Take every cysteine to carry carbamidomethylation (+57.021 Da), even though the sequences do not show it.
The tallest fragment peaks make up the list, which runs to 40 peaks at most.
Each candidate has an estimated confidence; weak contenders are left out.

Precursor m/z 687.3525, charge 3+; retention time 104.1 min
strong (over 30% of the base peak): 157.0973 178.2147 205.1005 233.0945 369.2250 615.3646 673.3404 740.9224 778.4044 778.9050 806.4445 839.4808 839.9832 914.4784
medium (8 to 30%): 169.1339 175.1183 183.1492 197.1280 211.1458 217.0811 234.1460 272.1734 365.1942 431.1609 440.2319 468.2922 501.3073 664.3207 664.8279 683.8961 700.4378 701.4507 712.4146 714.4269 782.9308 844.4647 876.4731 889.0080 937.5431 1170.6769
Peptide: TMSEMGGPVEDLIAKGPISK
Probability correct: 90%
Other possibilities: none close
Mods: none; Molecular formula: C88H150N22O30S2; Precursor mass error: +1.3 ppm; Backbone bonds with an ion: 9 of 19; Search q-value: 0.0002; Order not shown by the fragments: T1-M2, S3-E4, P8-V9, E10-I13, A14-K15, G16-I18, S19-K20
Assigned peaks:
205.10  a2
233.09  b2
234.15  y2
431.16  b4-H2O
501.31  y5
683.90  y13++
700.44  y7
712.41  y14++
740.92  y15++
806.44  y16++
914.48  y18++
1170.68  y11

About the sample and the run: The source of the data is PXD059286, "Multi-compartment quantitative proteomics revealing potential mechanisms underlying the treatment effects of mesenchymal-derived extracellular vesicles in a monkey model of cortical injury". Sample from Macaca mulatta. Sample conditions: material: depleted plasma; health: cortical injury of primary motor cortex; time: 14 days after injury (before second infusion). Digestion: trypsin. Tandem mass spectra were obtained on Orbitrap Fusion Lumos by means of HCD fragmentation.